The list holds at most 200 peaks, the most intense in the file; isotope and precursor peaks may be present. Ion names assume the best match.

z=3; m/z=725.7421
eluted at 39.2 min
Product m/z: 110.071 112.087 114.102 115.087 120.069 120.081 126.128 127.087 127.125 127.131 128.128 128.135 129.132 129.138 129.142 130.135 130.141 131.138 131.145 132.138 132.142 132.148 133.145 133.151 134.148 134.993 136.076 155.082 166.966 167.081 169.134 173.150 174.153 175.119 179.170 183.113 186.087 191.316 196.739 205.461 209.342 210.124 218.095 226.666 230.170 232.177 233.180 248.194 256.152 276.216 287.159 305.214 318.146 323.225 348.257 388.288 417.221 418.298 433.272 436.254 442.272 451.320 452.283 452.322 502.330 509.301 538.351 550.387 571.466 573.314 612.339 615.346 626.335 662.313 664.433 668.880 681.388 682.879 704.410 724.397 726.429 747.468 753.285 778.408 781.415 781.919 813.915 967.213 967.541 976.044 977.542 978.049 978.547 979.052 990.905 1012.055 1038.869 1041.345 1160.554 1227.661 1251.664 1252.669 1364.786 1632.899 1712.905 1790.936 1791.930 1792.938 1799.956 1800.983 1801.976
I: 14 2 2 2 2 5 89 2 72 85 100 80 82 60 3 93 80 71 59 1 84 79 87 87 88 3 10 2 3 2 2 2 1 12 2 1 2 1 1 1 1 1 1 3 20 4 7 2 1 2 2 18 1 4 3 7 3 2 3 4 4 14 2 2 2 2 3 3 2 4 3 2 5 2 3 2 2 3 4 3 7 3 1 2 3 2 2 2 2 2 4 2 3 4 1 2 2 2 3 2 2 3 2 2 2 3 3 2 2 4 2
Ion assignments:
m/z 451.320: y1 +K(tmtpro)
m/z 550.387: y2 +V
m/z 664.433: y3 +N
m/z 433.272: b1 +(tmtpro)-Q
m/z 1251.664: b7
m/z 626.335: b7++
m/z 682.879: b8++ +L
m/z 747.468: y4-CH4SO
m/z 977.542: b5-NH3
m/z 704.410: parent-CH4SO+++
m/z 112.087: Imm-R-NH3
m/z 136.076: Imm-Y
m/z 305.214: cleaved tag
m/z 126.128: tag reporter
m/z 127.125: tag reporter
m/z 127.131: tag reporter
m/z 128.128: tag reporter
m/z 128.135: tag reporter
m/z 129.132: tag reporter
m/z 129.138: tag reporter
m/z 129.142: tag reporter
m/z 130.135: tag reporter
m/z 130.141: tag reporter
m/z 131.138: tag reporter
m/z 131.145: tag reporter
m/z 132.138: tag reporter
m/z 132.142: tag reporter
m/z 132.148: tag reporter
m/z 133.145: tag reporter
m/z 133.151: tag reporter
m/z 134.148: tag reporter
m/z 452.322: y1 isotope
m/z 978.547: b5-NH3 isotope
m/z 1252.669: b7 isotope
Peptide call: (tmtpro)-QLREYQELM(ox)NVK(tmtpro) - 0.99
PTMs: a TMTpro tag on the N-terminus, oxidation on M9 and a TMTpro tag on K12
Elemental formula: C83[13C]14H161N21[15N]4O28S
Monoisotopic mass: 2174.2015 Da
Error: +1.4 ppm
Matched intensity: 86%
Backbone bonds with an ion: 6 of 11
Species: Homo sapiens
Order not shown by the fragments: L2-E7

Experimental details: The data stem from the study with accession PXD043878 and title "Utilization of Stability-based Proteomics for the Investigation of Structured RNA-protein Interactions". Organism(s): Homo sapiens. Sample details: strain: LNCaP; material: nuclear lysate. For digestion, trypsin was used. The measurements used Orbitrap Exploris 480 as the mass spectrometer and HCD for fragmentation.